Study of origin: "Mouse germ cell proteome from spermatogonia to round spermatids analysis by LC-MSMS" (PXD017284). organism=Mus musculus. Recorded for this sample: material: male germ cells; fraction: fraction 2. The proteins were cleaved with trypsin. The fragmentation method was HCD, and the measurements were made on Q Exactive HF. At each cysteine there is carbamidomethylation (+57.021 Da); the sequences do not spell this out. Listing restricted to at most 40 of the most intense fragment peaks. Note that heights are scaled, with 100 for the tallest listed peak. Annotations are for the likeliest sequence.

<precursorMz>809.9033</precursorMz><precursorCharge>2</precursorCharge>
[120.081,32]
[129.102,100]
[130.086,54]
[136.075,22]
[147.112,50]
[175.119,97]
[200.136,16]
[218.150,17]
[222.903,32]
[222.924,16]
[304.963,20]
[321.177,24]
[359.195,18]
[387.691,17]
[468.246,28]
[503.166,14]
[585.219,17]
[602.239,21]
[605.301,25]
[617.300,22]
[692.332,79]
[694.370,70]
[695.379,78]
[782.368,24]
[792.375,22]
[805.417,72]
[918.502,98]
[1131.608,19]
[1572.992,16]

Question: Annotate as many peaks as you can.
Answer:
147.11 y1
321.18 y3
468.25 y4
605.30 y5
692.33 y6
805.42 y7
918.50 y8
1131.61 y10
602.24 b6
129.10 y1-H2O
130.09 y1-NH3
585.22 b6-NH3
120.08 immonium F

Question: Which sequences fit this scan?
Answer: VSDGENVIISHFSSK
ID confidence: 0.99

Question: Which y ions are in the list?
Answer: y1, y3, y4, y5, y6, y7, y8 and y10.

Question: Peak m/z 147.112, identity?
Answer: The signal at m/z 147.112 is annotated y1: the last residue (K), charge 1+.

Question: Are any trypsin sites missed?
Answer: Zero missed sites.